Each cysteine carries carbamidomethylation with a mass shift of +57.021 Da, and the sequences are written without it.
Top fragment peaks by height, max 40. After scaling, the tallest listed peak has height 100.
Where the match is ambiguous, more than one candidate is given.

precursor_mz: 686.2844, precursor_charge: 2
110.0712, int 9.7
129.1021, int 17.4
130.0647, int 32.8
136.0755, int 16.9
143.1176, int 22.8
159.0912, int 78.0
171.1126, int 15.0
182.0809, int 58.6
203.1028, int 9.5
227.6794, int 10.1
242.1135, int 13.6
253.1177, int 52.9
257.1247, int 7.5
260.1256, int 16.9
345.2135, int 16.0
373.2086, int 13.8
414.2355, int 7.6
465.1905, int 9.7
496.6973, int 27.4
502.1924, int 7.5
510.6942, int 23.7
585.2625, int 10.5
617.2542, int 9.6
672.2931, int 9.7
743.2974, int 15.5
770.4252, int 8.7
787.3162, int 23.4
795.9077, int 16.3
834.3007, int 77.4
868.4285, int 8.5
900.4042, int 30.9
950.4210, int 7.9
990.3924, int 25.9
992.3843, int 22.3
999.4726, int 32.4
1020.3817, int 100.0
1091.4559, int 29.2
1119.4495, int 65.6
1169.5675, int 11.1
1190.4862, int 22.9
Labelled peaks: 136.0755 immonium Y, 143.1176 internal-VA-CO, 159.0912 immonium W, 171.1126 internal-VA, 182.0809 y1, 253.1177 y2, 510.6942 b8++, 617.2542 b5, 834.3007 b7, 992.3843 a8, 1020.3817 b8, 1091.4559 a9, 1119.4495 b9, 1190.4862 b10
Best candidate: ERDSEGCWVAY
Confidence: 99%
Calculated mass: 1370.5561 Da | Backbone bonds with an ion: 5 of 10 | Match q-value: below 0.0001 | Organism: Homo sapiens | Precursor neutral mass: 1370.554 Da | Termini: one end was not made by the enzyme | Stretches of unproven order: E1-E5, G6-C7

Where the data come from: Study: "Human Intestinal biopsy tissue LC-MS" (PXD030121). The biological source of the sample is Homo sapiens. The sample: material: colon biopsy tissue; clinical group: severe ulcerative colitis; treatment: none (no infliximab history). Digestion enzyme: trypsin. Acquired on Orbitrap Exploris 480 with HCD.